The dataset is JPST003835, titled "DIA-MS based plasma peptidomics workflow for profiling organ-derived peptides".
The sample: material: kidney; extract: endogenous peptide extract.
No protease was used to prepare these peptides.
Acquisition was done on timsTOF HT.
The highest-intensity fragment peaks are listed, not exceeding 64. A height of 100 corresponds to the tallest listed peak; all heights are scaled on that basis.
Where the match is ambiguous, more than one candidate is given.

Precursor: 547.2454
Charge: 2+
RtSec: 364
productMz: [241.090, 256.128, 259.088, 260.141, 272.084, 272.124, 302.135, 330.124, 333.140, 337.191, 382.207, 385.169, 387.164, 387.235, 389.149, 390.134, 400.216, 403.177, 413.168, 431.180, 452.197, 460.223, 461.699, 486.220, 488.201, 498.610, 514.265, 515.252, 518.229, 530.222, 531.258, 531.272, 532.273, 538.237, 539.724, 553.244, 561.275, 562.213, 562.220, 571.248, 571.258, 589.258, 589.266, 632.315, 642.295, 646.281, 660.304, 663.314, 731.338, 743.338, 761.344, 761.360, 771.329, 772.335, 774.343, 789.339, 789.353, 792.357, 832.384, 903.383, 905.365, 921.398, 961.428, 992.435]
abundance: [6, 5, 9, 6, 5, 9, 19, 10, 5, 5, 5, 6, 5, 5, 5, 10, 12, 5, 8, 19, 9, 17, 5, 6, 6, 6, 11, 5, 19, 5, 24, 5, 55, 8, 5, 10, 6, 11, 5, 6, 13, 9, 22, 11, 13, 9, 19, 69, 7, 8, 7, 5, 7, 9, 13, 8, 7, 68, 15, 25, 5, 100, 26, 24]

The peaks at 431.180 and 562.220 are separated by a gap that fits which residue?
Between the peaks lies a gap of 131.040, matching methionine (M), for which the residue mass is 131.040.

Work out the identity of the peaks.
921.398 y8
663.314 y6
792.357 y7
532.273 y5
961.428 b9
903.383 y8-18
992.435 y9
431.180 b4
518.229 int. EEMK
302.135 b3
460.223 int. EMKA
832.384 b8
774.343 y7-18
400.216 int. KAAE
514.265 y5-18
390.134 int. EEM
452.197 y8-18^2
272.124 int. AAE
646.281 y6-17
413.168 b4-18
538.237 p-18^2
743.338 b7-18
761.344 b7
260.141 int. MK
333.140 y3
562.220 b5
515.252 y5-17

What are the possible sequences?
TAEEMKAAEN
Reliability: near certain
Other contenders: n/a

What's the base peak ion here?
You are looking at y8 at m/z 921.398, which corresponds to the last 8 residues (EEMKAAEN), charge 1+.